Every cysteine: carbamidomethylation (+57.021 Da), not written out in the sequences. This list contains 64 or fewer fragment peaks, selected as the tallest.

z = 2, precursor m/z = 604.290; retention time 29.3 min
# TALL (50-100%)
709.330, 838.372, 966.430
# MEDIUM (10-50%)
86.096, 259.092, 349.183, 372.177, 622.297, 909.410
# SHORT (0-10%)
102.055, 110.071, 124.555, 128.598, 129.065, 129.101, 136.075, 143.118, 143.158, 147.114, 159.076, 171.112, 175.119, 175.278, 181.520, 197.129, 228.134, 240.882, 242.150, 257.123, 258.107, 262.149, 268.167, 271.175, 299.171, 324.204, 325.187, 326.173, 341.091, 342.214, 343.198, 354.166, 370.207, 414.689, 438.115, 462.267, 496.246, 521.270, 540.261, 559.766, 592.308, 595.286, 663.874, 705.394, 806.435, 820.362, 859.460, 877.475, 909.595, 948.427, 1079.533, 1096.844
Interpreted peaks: y1 +R (175.119) | y2 +S (262.149) | y3 +S (349.183) | y4 +L (462.267) | y5 +C (622.297) | y6 +S (709.330) | y7 +E (838.372) | y8 +A (909.410) | y9 +G (966.430) | y10++ +L (540.261) | b2 +AG (129.065) | b3 +L (242.150) | b4 +G (299.171) | b5 +A (370.207) | y7-H2O (820.362) | y9-H2O (948.427) | y11-H2O++ (559.766) | a4 (271.175) | a5 (342.214) | precursor-H2O++ (595.286) | int(GL-CO) (143.118) | int(GL) (171.112) | int(GLG) (228.134) | int(GAE) (258.107) | immonium L/I (86.096) | immonium E (102.055)
Likeliest peptide: AGLGAESCLSSR
ID confidence: high, 99%
Formula: C47H82N16O19S
Calculated monoisotopic mass: 1206.5663 Da
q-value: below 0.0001
From protein: G protein gamma domain-containing protein (TGME49_252880, S8FDT0)
Residues: 775-786
Taxon: Toxoplasma gondii

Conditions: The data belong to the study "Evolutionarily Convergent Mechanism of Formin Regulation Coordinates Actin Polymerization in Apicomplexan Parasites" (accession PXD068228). In terms of species, the sample is from Toxoplasma gondii ME49. The sample: strain: ME49; extract: in-gel tryptic digest. Protease used: trypsin. Instrument: Orbitrap Eclipse.